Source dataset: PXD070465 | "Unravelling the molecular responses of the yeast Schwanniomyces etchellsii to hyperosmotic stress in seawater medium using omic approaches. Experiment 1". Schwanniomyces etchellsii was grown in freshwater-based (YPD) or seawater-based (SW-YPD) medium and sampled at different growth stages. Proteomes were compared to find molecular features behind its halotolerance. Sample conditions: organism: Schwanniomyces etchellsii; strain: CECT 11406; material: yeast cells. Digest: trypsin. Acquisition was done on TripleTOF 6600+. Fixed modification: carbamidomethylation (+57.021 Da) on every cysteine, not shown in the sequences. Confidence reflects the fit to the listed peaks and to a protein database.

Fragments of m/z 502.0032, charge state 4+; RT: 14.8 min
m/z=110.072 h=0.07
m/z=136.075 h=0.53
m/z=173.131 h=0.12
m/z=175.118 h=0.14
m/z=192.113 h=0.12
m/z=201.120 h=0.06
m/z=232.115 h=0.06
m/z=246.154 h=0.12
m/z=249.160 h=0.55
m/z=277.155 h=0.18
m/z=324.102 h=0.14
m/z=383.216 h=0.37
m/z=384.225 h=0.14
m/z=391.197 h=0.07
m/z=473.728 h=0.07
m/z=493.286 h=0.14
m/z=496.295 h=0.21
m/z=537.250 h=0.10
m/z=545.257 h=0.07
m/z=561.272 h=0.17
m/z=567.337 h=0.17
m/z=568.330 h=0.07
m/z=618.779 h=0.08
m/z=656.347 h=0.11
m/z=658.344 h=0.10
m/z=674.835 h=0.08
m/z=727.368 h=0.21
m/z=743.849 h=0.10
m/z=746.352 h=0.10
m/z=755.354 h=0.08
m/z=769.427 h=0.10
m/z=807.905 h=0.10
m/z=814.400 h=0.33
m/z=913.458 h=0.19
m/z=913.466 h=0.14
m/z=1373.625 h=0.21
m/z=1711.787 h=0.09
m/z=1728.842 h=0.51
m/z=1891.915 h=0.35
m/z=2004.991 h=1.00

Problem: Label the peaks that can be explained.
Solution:
2004.99	prec
249.16	a2
136.08	imm. Y
1728.84	y14
383.22	y3
1891.92	y15
814.40	y7
1373.63	y11
496.30	y4
727.37	y6
277.16	b2
567.34	y5
913.47	y8
175.12	y1
324.10	internal YC
493.29	internal NKLH
192.11	y3^2
246.15	y2
537.25	y9^2
743.85	y12^2
746.35	b12-18^2
769.43	b6
807.91	y13^2
1711.79	y14-17
618.78	y10^2
755.35	b12^2
110.07	imm. H
391.20	b3

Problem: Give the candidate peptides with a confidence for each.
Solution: LYNKLHYCVSCAIHAR
Est. probability: 99%

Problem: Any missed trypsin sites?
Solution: 1, after K4.

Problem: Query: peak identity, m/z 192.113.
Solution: m/z 192.113 is assigned as y3^2, that is, the last 3 residues (HAR), charge 2+.

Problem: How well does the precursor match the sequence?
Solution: The theoretical value, m/z 502.0028, yields a relative error of +0.7 ppm.